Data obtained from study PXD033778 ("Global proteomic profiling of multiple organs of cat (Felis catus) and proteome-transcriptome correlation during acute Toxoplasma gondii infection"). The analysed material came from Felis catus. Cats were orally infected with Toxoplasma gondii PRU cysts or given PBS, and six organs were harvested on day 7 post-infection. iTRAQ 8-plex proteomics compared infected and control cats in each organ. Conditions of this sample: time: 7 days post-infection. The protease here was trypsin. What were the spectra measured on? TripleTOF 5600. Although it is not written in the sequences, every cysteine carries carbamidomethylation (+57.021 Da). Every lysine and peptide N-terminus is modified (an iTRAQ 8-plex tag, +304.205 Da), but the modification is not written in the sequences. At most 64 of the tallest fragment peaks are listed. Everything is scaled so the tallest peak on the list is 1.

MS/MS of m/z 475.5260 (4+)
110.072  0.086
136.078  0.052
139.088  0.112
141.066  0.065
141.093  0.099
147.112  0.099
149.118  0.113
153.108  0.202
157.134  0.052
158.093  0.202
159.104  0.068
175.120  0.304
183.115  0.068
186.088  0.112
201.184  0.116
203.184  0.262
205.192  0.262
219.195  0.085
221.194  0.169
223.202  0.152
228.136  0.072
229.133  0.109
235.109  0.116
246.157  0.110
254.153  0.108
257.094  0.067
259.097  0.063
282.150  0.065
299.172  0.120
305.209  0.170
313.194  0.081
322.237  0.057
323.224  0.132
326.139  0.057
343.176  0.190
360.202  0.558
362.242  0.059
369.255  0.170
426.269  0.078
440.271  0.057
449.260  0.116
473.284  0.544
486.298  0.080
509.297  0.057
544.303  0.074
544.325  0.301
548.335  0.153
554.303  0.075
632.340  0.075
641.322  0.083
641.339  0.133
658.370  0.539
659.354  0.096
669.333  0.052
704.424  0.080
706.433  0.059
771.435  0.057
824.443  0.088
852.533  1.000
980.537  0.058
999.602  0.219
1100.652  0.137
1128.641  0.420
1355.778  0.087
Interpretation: KDFELNALNAR (99%)
Modified residues: only the fixed ones; Chemical formula: C70[13C]14H139N23[15N]2O24; Mass error: -4.5 ppm; Cleavages seen: 10 of 10; Observed mass: 1898.075 Da; Residues whose order the peaks leave open: none
Peaks accounted for: 852.533 is b2, 360.202 is y3, 473.284 is y4, 658.370 is y6, 1128.641 is b4, 175.120 is y1, 544.325 is y5, 999.602 is b3, 158.093 is y1-NH3, 343.176 is y3-NH3, 369.255 is b1²⁺, 1100.652 is a4, 641.339 is y6-NH3, 299.172 is int. LNA, 186.088 is int. NA, 246.157 is y2, 229.133 is y2-NH3, 1355.778 is b6, 228.136 is int. LN, 771.435 is y7